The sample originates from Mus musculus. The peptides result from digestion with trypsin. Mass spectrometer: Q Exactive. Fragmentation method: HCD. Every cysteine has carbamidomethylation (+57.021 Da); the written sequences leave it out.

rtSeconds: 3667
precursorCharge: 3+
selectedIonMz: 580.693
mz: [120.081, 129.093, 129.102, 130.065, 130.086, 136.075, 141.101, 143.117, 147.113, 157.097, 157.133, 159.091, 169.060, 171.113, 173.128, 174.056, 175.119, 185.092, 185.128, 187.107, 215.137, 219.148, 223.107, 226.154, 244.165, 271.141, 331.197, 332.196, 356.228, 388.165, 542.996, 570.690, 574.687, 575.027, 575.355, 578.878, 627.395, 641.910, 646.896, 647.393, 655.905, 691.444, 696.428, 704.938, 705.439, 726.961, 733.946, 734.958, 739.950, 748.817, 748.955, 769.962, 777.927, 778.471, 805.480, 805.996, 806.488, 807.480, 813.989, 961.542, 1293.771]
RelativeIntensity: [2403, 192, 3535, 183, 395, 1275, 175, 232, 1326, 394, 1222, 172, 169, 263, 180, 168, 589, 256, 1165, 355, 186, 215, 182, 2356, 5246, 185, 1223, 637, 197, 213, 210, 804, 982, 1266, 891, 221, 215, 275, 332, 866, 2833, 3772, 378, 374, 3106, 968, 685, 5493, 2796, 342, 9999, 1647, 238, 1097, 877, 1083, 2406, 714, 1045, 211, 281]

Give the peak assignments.
120.081 = F immonium, 129.102 = y1-H2O+, 130.086 = y1-NH3+, 143.117 = int GI-CO, 147.113 = y1+, 157.097 = y3-H2O++, 157.133 = a2+, 171.113 = int GI, 185.092 = int SP, 185.128 = b2+, 187.107 = int VS, 226.154 = y2-H2O+, 244.165 = y2+, 271.141 = int NGV, 331.197 = y3+, 332.196 = b3+, 542.996 = y15+++, 574.687 = prec-H2O+++, 575.027 = prec-H2O+++ M+1, 627.395 = b11++, 646.896 = b12-H2O++, 647.393 = b12-NH3++, 655.905 = b12++, 696.428 = b13-H2O++, 704.938 = y13++, 705.439 = b13++, 739.950 = b14-H2O++, 748.955 = b14++, 769.962 = y14-NH3++, 778.471 = y14++, 805.480 = y15-NH3++, 813.989 = y15++, 1293.771 = b12-NH3+

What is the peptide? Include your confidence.
LAFVIRIRGINGVSPK
How sure: 99%